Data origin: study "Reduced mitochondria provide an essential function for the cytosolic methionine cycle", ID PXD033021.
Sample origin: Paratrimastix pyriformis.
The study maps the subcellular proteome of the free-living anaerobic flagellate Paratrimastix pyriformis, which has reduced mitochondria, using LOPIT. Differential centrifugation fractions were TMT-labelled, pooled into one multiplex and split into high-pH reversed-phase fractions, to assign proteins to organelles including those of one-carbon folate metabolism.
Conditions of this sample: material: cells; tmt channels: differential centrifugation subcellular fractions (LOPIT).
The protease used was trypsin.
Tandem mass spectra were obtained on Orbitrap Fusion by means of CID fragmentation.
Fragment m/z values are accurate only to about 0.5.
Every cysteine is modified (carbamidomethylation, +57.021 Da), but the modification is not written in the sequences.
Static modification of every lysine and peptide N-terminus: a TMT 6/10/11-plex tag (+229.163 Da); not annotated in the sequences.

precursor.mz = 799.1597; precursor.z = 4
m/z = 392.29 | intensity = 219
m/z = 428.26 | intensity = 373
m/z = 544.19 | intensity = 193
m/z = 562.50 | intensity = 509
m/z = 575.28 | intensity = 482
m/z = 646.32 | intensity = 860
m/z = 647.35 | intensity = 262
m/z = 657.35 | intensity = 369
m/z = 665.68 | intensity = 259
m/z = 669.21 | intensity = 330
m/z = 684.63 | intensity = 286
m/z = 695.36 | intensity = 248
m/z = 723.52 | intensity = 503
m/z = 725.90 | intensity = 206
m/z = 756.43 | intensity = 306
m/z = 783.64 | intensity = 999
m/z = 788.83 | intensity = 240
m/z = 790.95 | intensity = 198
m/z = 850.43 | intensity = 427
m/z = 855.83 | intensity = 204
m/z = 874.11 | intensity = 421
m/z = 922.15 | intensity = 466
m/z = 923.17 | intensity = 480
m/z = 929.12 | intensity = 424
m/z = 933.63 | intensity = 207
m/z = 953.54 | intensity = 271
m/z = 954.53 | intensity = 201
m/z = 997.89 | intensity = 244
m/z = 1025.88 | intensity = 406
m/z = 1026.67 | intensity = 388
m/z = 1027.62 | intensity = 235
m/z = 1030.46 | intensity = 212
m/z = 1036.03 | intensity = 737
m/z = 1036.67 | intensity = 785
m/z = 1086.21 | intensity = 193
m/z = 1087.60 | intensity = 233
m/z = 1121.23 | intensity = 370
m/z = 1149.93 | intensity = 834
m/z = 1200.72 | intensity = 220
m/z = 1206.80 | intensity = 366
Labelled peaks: 428.26 = y4; 575.28 = y5; 646.32 = y6; 392.29 = y7(2+); 953.54 = y9; 562.50 = y11(2+); 855.83 = y16(2+); 929.12 = y17(2+); 997.89 = y18(2+); 665.68 = y18(3+); 1025.88 = y19(2+); 684.63 = y19(3+); 544.19 = b3; 657.35 = b4; 756.43 = b5; 1030.46 = b7; 1200.72 = b9; 922.15 = b14(2+); 1036.03 = b16(2+); 1121.23 = b18(2+); 1149.93 = b19(2+); 850.43 = b21(3+); 874.11 = b22(3+); 923.17 = b23(3+); 647.35 = y6 13C; 954.53 = y9 13C
Proposed peptide: DQAIVCNIGHFDNEIDVAGLHAFPGVR
How sure: 99%
PTMs: only the fixed ones; Elemental formula: C138[13C]4H218N39[15N]O42S; Theoretical neutral mass: 3192.5978 Da; Precursor mass error: +3.7 ppm; Explained intensity: 66%; Backbone bonds with an ion: 16 of 26; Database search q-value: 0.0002; Protein match: Adenosylhomocysteinase (PAPYR_7721, A0ABQ8UEP3)